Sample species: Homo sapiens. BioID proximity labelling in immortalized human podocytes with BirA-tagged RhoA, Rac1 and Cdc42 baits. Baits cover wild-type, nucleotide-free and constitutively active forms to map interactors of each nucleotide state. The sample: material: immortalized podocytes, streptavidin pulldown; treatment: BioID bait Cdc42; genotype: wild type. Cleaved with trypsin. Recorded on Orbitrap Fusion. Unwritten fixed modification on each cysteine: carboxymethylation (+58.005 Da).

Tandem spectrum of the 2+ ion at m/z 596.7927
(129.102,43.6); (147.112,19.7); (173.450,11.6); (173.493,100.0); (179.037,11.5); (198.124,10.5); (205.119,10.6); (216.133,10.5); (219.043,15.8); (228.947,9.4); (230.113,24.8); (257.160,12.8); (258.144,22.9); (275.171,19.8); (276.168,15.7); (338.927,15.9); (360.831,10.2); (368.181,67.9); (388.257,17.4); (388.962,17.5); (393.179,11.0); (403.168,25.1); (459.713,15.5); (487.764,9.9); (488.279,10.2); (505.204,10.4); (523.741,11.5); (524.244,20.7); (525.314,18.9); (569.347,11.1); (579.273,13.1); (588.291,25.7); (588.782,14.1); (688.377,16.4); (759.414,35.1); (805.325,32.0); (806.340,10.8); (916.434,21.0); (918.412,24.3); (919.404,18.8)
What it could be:
1. CGSKAYHLQK (firm)
Modifications: only the fixed ones
Bond coverage: 7 of 9
Neutral mass: 1191.571 Da
Stretches of unproven order: C1-G2, S3-K4
Assigned peaks:
(129.102,43.6) = y1-H2O; (147.112,19.7) = y1; (173.450,11.6) = ?; (173.493,100.0) = ?; (179.037,11.5) = ?; (198.124,10.5) = ?; (205.119,10.6) = ?; (216.133,10.5) = ?; (219.043,15.8) = b2; (228.947,9.4) = ?; (230.113,24.8) = ?; (257.160,12.8) = y2-H2O; (258.144,22.9) = y2-NH3; (275.171,19.8) = y2; (276.168,15.7) = ?; (338.927,15.9) = ?; (360.831,10.2) = ?; (368.181,67.9) = ?; (388.257,17.4) = y3; (388.962,17.5) = ?; (393.179,11.0) = ?; (403.168,25.1) = b7++; (459.713,15.5) = b8++; (487.764,9.9) = ?; (488.279,10.2) = ?; (505.204,10.4) = b5; (523.741,11.5) = b9++; (524.244,20.7) = ?; (525.314,18.9) = y4; (569.347,11.1) = ?; (579.273,13.1) = ?; (588.291,25.7) = ?; (588.782,14.1) = ?; (688.377,16.4) = y5; (759.414,35.1) = y6; (805.325,32.0) = b7; (806.340,10.8) = ?; (916.434,21.0) = ?; (918.412,24.3) = b8; (919.404,18.8) = ?